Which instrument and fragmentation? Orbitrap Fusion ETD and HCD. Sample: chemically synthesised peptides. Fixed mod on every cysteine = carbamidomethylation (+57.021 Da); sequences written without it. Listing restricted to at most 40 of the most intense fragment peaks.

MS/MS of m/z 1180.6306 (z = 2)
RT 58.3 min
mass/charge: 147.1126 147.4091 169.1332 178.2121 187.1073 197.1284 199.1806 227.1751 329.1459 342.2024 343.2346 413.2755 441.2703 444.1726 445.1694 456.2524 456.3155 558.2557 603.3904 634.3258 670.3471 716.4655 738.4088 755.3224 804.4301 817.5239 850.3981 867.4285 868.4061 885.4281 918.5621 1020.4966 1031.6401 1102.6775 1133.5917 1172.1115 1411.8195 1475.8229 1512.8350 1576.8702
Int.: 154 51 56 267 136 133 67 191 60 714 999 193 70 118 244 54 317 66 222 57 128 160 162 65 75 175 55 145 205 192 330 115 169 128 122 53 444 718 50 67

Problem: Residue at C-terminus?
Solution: Lysine, i.e. K.

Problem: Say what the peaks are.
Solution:
147.1126  y1 +K
343.2346  y3 +PV
456.3155  y4 +L
603.3904  y5 +F
716.4655  y6 +L
817.5239  y7 +T
918.5621  y8 +T
1031.6401  y9 +I
1102.6775  y10 +A
1475.8229  y13 +PEM[Oxidation]
738.4088  y13(2+)
1576.8702  y14 +T
227.1751  b2 +LL
342.2024  b3 +D
441.2703  b4 +V
670.3471  b6 +ND
885.4281  b8 +NT
1411.8195  y13-64
867.4285  b8-18
868.4061  b8-17
199.1806  a2
413.2755  a4
1172.1115  precursor-17(2+)
169.1332  internal PV-28
197.1284  internal PV
329.1459  internal DVN
444.1726  internal DVND
445.1694  internal NDNT
558.2557  internal PEM[Oxidation]AI

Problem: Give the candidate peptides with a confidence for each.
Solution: LLDVNDNTPEM[Oxidation]AITTLFLPVK
Match probability: 99%

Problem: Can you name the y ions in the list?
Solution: y1, y3, y4, y5, y6, y7, y8, y9, y10, y13 and y14.

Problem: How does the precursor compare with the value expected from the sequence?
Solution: Error in ppm: +5.1 (calculated m/z 1180.6245).